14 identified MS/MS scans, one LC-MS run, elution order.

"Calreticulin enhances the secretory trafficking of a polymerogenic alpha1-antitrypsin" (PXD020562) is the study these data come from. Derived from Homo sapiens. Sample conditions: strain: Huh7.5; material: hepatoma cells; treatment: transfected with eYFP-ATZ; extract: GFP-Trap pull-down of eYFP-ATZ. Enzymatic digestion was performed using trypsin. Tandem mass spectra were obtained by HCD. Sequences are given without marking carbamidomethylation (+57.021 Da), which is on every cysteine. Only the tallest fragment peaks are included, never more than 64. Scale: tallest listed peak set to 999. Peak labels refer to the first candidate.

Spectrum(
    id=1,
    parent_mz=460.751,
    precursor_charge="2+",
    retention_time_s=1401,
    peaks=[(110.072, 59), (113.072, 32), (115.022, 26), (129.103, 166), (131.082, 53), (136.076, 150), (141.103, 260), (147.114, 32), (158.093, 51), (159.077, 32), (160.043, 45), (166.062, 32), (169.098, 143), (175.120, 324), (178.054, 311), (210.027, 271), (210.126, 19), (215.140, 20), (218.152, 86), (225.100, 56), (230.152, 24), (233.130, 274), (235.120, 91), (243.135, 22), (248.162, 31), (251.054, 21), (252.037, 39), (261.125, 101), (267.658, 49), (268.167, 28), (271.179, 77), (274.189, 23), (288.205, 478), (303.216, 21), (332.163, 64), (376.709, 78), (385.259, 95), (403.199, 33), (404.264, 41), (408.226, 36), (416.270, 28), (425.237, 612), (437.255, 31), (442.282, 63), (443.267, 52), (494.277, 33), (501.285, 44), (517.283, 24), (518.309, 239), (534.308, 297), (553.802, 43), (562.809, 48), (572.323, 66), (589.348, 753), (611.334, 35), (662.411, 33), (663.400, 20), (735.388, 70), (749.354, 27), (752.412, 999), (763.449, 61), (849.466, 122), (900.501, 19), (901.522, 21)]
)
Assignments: 175.120 y1 | 303.216 y2 | 404.264 y3 | 518.309 y4 | 589.348 y5 | 752.412 y6 | 376.709 y6(2+) | 849.466 y7 | 425.237 y7(2+) | 169.098 b2 | 332.163 b3 | 403.199 b4 | 158.093 y1-NH3 | 501.285 y4-NH3 | 572.323 y5-NH3 | 735.388 y6-NH3 | 141.103 a2 | 230.152 int. TK | 233.130 int. PY-CO | 261.125 int. PY | 136.076 Y immonium
Potential peptides:
#1 APYANTKR - confident
Chemical formula: C40H65N13O12; Calculated monoisotopic mass: 919.4876 Da; Cleavages seen: 7 of 7; Observed mass: 919.487 Da

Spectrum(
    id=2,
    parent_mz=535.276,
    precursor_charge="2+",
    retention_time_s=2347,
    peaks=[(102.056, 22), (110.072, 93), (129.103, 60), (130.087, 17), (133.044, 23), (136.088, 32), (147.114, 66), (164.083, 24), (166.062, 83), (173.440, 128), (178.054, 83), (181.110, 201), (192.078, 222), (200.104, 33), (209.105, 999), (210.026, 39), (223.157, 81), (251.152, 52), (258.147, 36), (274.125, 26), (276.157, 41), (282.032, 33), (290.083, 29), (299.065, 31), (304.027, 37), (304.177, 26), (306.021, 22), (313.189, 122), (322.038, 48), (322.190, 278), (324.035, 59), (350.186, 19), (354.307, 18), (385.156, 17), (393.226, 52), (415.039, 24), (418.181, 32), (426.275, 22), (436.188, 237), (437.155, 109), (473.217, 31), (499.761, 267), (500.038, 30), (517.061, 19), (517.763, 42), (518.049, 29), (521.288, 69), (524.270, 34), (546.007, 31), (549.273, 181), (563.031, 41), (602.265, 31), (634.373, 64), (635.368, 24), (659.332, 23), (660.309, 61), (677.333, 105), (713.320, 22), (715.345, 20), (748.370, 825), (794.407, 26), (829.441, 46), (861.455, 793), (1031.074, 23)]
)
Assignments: 147.114 y1 | 276.157 y2 | 436.188 y3 | 549.273 y4 | 677.333 y5 | 748.370 y6 | 861.455 y7 | 499.761 y8(2+) | 209.105 b2 | 322.190 b3 | 393.226 b4 | 521.288 b5 | 634.373 b6 | 794.407 b7 | 129.103 y1-H2O | 130.087 y1-NH3 | 258.147 y2-H2O | 418.181 y3-H2O | 660.309 y5-NH3 | 304.177 b3-H2O | 181.110 a2 | 200.104 int. AQ | 223.157 int. HI-CO | 251.152 int. HI | 274.125 int. LC | 290.083 int. CE | 313.189 int. IAQ | 426.275 int. IAQL | 473.217 int. AQLC | 102.056 E immonium | 110.072 H immonium | 133.044 C(cam) immonium
Potential peptides:
#1 AHIAQLCEK - confident
Chemical formula: C45H76N14O14S; Calculated monoisotopic mass: 1068.5386 Da; Cleavages seen: 8 of 8; Observed mass: 1068.537 Da

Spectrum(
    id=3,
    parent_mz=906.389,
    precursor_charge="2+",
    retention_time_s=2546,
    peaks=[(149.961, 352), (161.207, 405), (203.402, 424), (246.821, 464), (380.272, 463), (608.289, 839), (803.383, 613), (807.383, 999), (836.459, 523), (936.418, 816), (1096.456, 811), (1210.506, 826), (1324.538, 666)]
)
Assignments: 608.289 y6 | 807.383 y9 | 936.418 y10 | 1096.456 y11 | 1210.506 y12 | 1324.538 y13
Potential peptides:
#1 ADTSLNNCEGAAGSTSEK - probable
Chemical formula: C69H114N22O33S; Calculated monoisotopic mass: 1810.7639 Da; Cleavages seen: 6 of 17; Observed mass: 1810.763 Da

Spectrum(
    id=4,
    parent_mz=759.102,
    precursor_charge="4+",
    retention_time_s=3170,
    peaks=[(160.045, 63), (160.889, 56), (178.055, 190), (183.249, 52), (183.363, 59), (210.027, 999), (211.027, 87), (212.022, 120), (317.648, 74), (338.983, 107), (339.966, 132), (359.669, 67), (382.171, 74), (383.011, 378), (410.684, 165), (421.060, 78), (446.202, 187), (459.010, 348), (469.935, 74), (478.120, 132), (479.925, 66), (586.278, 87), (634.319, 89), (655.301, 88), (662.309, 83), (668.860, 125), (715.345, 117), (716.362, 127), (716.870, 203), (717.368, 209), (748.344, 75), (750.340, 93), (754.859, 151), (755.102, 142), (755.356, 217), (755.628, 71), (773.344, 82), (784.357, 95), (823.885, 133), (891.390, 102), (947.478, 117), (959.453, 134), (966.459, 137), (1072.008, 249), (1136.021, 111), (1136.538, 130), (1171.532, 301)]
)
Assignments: 773.344 y7 | 959.453 y9 | 1171.532 y11 | 586.278 y11(2+) | 754.859 y14(2+) | 1072.008 y20(2+) | 1136.021 y22(2+) | 382.171 b7(2+) | 410.684 b8(2+) | 891.390 b9 | 446.202 b9(2+) | 755.356 y14(2+) isotope
Potential peptides:
#1 HGAVCHTGAPDATLHTVHPDSVSSSYSSR - probable
Chemical formula: C126H193N41O45S; Calculated monoisotopic mass: 3032.3795 Da; Cleavages seen: 7 of 28; Observed mass: 3032.379 Da

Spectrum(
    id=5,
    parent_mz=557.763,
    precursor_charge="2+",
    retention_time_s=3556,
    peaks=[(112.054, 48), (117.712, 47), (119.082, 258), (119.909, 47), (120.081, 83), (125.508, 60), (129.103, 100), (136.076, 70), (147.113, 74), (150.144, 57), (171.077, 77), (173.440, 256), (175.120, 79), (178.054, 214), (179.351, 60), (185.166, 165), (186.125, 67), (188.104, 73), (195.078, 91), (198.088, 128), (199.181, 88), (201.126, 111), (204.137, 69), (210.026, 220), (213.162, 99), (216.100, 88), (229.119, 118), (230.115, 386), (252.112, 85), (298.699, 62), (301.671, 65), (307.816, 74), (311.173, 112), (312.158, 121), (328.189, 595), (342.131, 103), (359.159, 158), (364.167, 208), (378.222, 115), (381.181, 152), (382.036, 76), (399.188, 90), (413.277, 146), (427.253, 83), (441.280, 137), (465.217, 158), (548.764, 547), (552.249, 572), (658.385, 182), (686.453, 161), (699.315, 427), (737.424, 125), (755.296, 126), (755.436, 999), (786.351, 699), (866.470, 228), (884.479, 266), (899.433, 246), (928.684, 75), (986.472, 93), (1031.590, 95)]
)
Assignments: 147.113 y1 | 204.137 y2 | 364.167 y3 | 465.217 y4 | 552.249 y5 | 699.315 y6 | 786.351 y7 | 899.433 y8 | 986.472 y9 | 216.100 b2 | 129.103 y1-H2O | 186.125 y2-H2O | 198.088 b2-H2O | 311.173 b3-H2O | 312.158 b3-NH3 | 399.188 b4-NH3 | 188.104 a2 | 548.764 precursor-H2O(2+) | 120.081 F immonium
Potential peptides:
#1 QSLSFSTCGK - confident
Chemical formula: C46H75N13O17S; Calculated monoisotopic mass: 1113.5125 Da; Cleavages seen: 9 of 9; Observed mass: 1113.511 Da
Apparently also in the isolation window: TQEPPVDLSK/2 at m/z 557.29, with 230.115 b2 | 359.159 b3 | 658.385 y6 | 755.436 y7 | 884.479 y8

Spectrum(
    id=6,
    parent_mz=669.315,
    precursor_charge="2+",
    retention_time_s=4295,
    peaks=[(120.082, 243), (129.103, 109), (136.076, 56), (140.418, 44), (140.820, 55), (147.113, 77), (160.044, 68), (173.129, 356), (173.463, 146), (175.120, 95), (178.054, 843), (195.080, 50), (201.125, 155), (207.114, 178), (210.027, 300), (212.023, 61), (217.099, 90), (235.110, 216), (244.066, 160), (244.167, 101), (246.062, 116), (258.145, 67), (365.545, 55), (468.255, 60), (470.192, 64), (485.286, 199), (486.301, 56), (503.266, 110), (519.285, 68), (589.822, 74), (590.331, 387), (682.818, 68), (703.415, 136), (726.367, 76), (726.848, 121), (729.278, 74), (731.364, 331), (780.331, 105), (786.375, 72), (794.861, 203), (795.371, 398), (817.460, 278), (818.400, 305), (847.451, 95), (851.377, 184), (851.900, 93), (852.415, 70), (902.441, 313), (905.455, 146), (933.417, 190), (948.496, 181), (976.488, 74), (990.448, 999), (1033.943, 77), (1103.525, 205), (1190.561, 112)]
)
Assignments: 147.113 y1 | 244.167 y2 | 519.285 y5 | 731.364 y7 | 818.400 y8 | 933.417 y9 | 990.448 y10 | 1103.525 y11 | 1190.561 y12 | 235.110 b2 | 129.103 y1-H2O | 217.099 b2-H2O | 207.114 a2 | 258.145 int. SIG | 120.082 F immonium
Potential peptides:
#1 FSIGDSPDSSTPK - confident
Chemical formula: C57H88N14O23; Calculated monoisotopic mass: 1336.6147 Da; Cleavages seen: 9 of 12; Observed mass: 1336.615 Da
Apparently also in the isolation window: SGSGTMNLGGSLTR/2 at m/z 669.33, with 175.120 y1 | 590.331 y6 | 703.415 y7 | 817.460 y8 | 948.496 y9

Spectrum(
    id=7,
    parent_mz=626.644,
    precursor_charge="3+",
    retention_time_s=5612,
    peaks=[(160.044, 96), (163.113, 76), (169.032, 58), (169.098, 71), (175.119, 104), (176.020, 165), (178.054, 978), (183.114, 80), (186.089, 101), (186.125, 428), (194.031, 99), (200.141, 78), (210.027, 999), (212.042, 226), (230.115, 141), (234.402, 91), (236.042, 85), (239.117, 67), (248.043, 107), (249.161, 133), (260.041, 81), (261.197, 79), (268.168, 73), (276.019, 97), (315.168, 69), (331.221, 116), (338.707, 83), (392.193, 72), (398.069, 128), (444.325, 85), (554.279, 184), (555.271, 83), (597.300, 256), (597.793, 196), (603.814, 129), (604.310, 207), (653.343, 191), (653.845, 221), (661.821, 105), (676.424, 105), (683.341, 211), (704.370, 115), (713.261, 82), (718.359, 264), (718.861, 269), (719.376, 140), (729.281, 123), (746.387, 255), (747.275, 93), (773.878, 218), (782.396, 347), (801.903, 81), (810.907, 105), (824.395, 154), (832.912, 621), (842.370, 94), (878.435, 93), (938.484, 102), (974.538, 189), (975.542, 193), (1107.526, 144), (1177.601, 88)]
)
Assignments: 175.119 y1 | 331.221 y2 | 597.300 y9(2+) | 661.821 y10(2+) | 718.359 y11(2+) | 832.912 y13(2+) | 315.168 b3 | 782.396 b7 | 773.878 y12-NH3(2+) | 824.395 y13-NH3(2+) | 186.125 a2 | 718.861 y11(2+) isotope
Potential peptides:
#1 NVTQIEPFCLETDRR - confident
Chemical formula: C79H128N24O27S; Calculated monoisotopic mass: 1876.9101 Da; Cleavages seen: 8 of 14; Observed mass: 1876.910 Da

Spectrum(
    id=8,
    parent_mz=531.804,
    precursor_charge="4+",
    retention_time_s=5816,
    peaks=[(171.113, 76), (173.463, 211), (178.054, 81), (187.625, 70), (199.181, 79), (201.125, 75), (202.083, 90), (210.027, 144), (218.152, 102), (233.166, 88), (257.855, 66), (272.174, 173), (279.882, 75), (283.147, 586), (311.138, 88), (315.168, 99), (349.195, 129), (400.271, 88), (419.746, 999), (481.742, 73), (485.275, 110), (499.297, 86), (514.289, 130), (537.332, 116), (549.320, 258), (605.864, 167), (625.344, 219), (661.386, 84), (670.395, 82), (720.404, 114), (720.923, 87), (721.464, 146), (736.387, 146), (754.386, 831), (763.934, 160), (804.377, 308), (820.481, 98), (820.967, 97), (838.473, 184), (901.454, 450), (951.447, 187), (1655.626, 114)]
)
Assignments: 272.174 y2 | 400.271 y3 | 537.332 y4 | 721.464 y6 | 549.320 y9(2+) | 605.864 y10(2+) | 720.404 y12(2+) | 763.934 y13(2+) | 820.481 y14(2+) | 171.113 b2 | 485.275 b5 | 661.386 y11-NH3(2+)
Potential peptides:
#1 AVSNLLSTQLTFQAIHKPR - confident
Chemical formula: C95H158N28O27; Calculated monoisotopic mass: 2123.1851 Da; Cleavages seen: 10 of 18; Observed mass: 2123.187 Da

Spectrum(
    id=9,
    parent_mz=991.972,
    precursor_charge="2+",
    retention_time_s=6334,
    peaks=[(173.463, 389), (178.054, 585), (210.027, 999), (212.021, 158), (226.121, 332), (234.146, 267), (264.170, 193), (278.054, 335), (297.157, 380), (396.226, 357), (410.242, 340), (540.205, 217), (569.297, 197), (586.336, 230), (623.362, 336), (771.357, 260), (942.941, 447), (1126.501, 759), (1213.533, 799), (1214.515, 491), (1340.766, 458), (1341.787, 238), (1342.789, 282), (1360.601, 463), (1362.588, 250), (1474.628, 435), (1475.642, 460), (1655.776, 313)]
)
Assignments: 234.146 y2 | 569.297 y5 | 771.357 y7 | 1126.501 y10 | 1213.533 y11 | 1360.601 y12 | 1474.628 y13 | 396.226 b4 | 623.362 b6 | 297.157 int. PQA | 410.242 int. PQAL | 1475.642 y13 isotope
Potential peptides:
#1 VPQALNFSPEESDSTFSK - probable
Chemical formula: C87H131N21O32; Calculated monoisotopic mass: 1981.9269 Da; Cleavages seen: 8 of 17; Observed mass: 1981.929 Da

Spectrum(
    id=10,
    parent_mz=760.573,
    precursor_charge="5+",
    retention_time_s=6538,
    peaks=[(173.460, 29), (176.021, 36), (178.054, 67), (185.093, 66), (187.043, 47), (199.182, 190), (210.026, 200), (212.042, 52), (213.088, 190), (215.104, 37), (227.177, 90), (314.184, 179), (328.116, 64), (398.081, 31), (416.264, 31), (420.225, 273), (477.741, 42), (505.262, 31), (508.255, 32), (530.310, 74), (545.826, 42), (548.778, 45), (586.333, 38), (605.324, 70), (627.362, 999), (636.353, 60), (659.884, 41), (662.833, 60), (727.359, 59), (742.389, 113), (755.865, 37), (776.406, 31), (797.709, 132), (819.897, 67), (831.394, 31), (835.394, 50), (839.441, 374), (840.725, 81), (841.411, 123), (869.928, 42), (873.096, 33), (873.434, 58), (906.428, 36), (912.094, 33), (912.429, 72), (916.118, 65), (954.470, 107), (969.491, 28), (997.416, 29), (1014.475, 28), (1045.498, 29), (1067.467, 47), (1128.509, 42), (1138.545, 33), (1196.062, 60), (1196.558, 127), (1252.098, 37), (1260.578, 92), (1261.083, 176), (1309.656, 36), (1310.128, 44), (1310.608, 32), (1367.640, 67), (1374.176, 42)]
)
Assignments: 416.264 y3 | 530.310 y4 | 627.362 y5 | 314.184 y5(2+) | 742.389 y6 | 839.441 y7 | 420.225 y7(2+) | 954.470 y8 | 477.741 y8(2+) | 227.177 b2 | 873.096 b23(3+) | 916.118 b24(3+) | 199.182 a2 | 185.093 int. PS | 213.088 int. DP | 215.104 int. VD | 328.116 int. DPD | 508.255 int. PSVSH | 636.353 int. PSVSHK | 873.434 b23(3+) isotope
Potential peptides:
#1 ILPSVSHKPFESIDEGQVTHNWDEVDPDPNQLR - probable
Chemical formula: C167H252N46O56; Calculated monoisotopic mass: 3797.8285 Da; Cleavages seen: 9 of 32; Observed mass: 3797.829 Da

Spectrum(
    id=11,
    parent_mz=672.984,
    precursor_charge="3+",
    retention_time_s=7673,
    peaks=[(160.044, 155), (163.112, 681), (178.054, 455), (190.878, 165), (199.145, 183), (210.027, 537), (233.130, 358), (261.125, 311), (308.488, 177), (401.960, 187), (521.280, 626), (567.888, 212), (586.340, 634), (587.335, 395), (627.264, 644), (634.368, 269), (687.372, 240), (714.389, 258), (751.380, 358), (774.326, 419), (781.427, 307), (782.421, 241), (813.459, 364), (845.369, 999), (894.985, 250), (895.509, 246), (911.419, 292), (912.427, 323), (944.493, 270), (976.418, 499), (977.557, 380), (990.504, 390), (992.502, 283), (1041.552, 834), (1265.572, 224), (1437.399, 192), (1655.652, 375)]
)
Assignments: 521.280 y4 | 634.368 y5 | 781.427 y6 | 944.493 y7 | 1041.552 y8 | 627.264 b5 | 774.326 b6 | 845.369 b7 | 976.418 b8 | 977.557 y8-CH4SO
Potential peptides:
#1 HNIM[+15.9949]DFAMPYFIQVM[+15.9949]K - confident
Chemical formula: C92H137N21O24S3; Calculated monoisotopic mass: 2015.9307 Da; Cleavages seen: 8 of 15; Observed mass: 2015.930 Da

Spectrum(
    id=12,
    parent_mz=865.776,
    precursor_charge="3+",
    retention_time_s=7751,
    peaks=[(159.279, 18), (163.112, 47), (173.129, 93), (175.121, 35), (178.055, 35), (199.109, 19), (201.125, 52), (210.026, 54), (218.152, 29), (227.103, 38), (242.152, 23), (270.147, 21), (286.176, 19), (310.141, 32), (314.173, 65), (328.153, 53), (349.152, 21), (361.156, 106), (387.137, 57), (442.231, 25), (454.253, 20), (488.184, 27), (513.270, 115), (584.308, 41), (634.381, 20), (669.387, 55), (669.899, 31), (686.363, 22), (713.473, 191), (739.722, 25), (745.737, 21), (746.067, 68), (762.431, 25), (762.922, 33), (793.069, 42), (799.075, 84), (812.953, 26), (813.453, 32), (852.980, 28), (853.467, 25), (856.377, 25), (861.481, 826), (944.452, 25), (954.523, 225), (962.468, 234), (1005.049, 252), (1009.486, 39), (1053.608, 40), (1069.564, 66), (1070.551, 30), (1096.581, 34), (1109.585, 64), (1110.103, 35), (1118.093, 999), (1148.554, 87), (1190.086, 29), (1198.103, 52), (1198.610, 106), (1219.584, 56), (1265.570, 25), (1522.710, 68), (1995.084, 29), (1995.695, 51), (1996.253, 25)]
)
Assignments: 175.121 y1 | 713.473 y7 | 1053.608 y10 | 669.387 y13(2+) | 762.431 y14(2+) | 812.953 y15(2+) | 861.481 y16(2+) | 954.523 y17(2+) | 1005.049 y18(2+) | 1069.564 y19(2+) | 1118.093 y20(2+) | 745.737 y20(3+) | 1198.103 y21(2+) | 799.075 y21(3+) | 201.125 b2 | 361.156 b3 | 1109.585 y20-NH3(2+) | 856.377 b7-H2O | 173.129 a2 | 199.109 int. PT | 227.103 int. PE | 310.141 int. PET-H2O | 328.153 int. PET | 387.137 int. CPE | 488.184 int. CPET | 813.453 y15(2+) isotope | 1198.610 y21(2+) isotope
Potential peptides:
#1 SLCPETWPTWAGRPQDGVAVLVR - confident
Chemical formula: C116H179N33O33S; Calculated monoisotopic mass: 2594.3064 Da; Cleavages seen: 12 of 22; Observed mass: 2594.306 Da

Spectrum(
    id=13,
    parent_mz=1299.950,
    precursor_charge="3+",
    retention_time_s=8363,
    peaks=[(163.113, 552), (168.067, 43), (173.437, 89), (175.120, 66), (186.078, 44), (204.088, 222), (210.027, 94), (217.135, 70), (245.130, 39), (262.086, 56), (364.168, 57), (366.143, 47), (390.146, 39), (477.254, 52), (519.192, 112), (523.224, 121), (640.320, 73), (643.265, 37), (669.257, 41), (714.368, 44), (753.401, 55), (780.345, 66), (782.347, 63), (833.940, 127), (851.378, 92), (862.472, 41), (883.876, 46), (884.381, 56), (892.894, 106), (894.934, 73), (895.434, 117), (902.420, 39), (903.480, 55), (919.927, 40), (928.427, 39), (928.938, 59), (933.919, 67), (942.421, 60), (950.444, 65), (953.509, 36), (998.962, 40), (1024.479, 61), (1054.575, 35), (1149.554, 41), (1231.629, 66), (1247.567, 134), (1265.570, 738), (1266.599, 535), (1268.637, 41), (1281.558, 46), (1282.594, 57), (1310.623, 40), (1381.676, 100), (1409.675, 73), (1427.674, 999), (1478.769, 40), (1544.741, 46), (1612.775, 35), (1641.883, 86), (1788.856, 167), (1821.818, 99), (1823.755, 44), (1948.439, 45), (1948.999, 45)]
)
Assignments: 364.168 y3 | 477.254 y4 | 640.320 y5 | 753.401 y6 | 953.509 y8 | 1054.575 y9 | 1381.676 y12 | 1544.741 y13 | 1788.856 y15 | 894.934 y15(2+) | 262.086 b2 | 390.146 b3 | 519.192 b4 | 892.894 b16(2+) | 942.421 b17(2+) | 998.962 b18(2+) | 782.347 b7-H2O | 895.434 b8-H2O | 883.876 b16-H2O(2+) | 884.381 b16-NH3(2+) | 933.919 b17-NH3(2+) | 523.224 int. PFYD
Potential peptides:
#1 NM[+15.9949]QEPIALHEMDTSNGVLLPFYDPDTSIIYLCGK - probable
Chemical formula: C172H265N41O56S3; Calculated monoisotopic mass: 3896.8311 Da; Cleavages seen: 15 of 33; Observed mass: 3896.828 Da

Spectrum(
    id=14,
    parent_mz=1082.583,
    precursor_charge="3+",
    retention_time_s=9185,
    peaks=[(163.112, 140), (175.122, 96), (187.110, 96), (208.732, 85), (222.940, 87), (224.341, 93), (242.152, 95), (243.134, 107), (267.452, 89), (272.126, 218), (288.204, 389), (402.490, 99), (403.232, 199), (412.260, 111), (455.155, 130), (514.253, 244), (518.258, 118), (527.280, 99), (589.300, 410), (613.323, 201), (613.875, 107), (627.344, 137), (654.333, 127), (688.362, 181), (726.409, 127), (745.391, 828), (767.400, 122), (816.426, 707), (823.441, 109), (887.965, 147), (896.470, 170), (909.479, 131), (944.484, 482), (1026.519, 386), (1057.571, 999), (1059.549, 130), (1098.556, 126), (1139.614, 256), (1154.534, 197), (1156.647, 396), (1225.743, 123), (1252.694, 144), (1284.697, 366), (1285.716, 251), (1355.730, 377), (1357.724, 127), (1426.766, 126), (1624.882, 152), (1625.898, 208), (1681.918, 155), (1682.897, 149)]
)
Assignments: 175.122 y1 | 288.204 y2 | 403.232 y3 | 518.258 y4 | 589.300 y5 | 688.362 y6 | 745.391 y7 | 816.426 y8 | 944.484 y9 | 1057.571 y10 | 1156.647 y11 | 1284.697 y12 | 1355.730 y13 | 1426.766 y14 | 1624.882 y16 | 1681.918 y17 | 272.126 b3 | 514.253 b5 | 613.323 b6 | 726.409 b7 | 1026.519 b10 | 1139.614 b11 | 1252.694 b12 | 896.470 y18-H2O(2+) | 187.110 a2 | 242.152 int. LQ | 243.134 int. LE | 412.260 int. NALL | 1625.898 y16 isotope
Potential peptides:
#1 DVGLEVLDNALLALQGPTAAQVLQAGVADDLR - confident
Chemical formula: C141H237N39O48; Calculated monoisotopic mass: 3244.7303 Da; Cleavages seen: 23 of 31; Observed mass: 3244.727 Da